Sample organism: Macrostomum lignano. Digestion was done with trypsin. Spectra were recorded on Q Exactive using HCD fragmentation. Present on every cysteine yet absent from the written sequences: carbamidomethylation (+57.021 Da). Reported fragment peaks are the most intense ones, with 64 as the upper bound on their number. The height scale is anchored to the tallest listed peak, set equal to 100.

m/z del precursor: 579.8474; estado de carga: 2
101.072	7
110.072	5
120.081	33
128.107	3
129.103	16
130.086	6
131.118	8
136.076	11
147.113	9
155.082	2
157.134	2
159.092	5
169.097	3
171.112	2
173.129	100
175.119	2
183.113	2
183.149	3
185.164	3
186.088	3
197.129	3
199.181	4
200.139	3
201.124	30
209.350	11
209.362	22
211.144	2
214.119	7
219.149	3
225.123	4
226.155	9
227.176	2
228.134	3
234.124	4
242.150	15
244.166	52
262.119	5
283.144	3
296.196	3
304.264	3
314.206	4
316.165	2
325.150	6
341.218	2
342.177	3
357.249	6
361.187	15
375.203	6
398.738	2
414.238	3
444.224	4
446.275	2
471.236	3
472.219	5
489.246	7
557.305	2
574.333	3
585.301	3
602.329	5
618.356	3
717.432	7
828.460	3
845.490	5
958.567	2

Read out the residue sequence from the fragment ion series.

Precursor m/z 579.8474, charge 2+, neutral mass 1157.680 Da.

For the y series, read from the C-terminus and start from water plus a proton (19.018):
y1 147.113: +128.095 = K
y2 244.166: +97.053 = P
y3 357.249: +113.083 = L/I
y5 618.356: +261.107 = maybe F + N; order not shown
y6 717.432: +99.076 = V
y7 845.490: +128.058 = Q
y8 958.567: +113.077 = L/I
Going from the last y ion to the whole peptide (MH+): 200.12 = maybe L/I + S, or T + V; order not shown

b series, reading in from the N-terminus, initial value a proton (1.007):
b2 201.124: +200.117 = maybe L/I + S, or T + V; order not shown
b3 314.206: +113.082 = L/I

Partial sequence: [gap 200.117]LQV[gap 261.107]LPK. L stands for leucine or isoleucine, which have the same mass.

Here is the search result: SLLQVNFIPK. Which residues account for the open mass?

The gap of 200.117 is SL, calculated 200.116.
The gap of 261.107 is NF, calculated 261.111.
The peptide's calculated mass is 1157.681 Da.

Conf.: confident
Fragment ions:
- 173.129: a2
- 244.166: y2
- 120.081: F immonium
- 201.124: b2
- 129.103: y1-H2O
- 361.187: VNF internal
- 242.150: LQ internal
- 226.155: y2-H2O
- 147.113: y1
- 214.119: VN internal
- 489.246: QVNF internal
- 101.072: Q immonium
- 717.432: y6
- 375.203: NFI internal
- 357.249: y3
- 130.086: y1-NH3
- 262.119: NF internal
- 845.490: y7
- 314.206: b3
- 234.124: NF-CO internal
- 199.181: LL-CO internal
- 342.177: QVN internal
- 228.134: QV internal
- 828.460: y7-NH3
- 200.139: QV-CO internal
- 618.356: y5
- 183.149: IP-CO internal
- 296.196: b3-H2O
- 211.144: IP internal
- 227.176: LL internal
- 958.567: y8
- 341.218: LQV internal
- 183.113: b2-H2O